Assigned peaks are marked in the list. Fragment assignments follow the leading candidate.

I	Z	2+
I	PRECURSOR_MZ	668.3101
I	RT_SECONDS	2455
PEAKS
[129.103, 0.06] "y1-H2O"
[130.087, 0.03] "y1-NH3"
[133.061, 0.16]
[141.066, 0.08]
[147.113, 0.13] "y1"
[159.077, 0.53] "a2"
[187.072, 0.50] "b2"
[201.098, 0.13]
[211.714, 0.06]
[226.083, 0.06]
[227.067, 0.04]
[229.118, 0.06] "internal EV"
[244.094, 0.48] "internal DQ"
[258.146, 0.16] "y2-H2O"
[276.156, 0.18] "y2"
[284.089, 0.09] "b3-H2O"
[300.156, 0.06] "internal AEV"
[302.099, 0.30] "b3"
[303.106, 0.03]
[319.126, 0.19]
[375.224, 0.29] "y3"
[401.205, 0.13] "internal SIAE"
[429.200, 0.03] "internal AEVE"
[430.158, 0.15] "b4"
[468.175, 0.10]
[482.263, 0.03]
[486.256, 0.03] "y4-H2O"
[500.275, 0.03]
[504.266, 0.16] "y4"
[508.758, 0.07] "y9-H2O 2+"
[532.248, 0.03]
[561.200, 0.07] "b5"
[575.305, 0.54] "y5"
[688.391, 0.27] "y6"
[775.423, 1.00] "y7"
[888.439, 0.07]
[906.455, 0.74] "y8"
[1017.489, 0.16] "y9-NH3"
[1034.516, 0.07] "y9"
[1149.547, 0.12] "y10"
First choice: DADQMSIAEVEK
Probability correct: 99%
Modified residues: none
Calculated mass: 1334.6024 Da
Precursor mass error: +2.4 ppm
Bond coverage: 10 of 11
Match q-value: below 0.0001
Protein match: Dihydrolipoyllysine-residue succinyltransferase component of 2-oxoglutarate dehydrogenase complex (sucB, Q57AX6)
Protein positions: 289-300
Order not shown by the fragments: D1-A2

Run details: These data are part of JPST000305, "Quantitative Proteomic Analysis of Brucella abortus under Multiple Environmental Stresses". Material from Brucella abortus was analysed. Recorded for this sample: strain: 104-M; material: cells. Protease: trypsin. Instrument of acquisition: Q Exactive.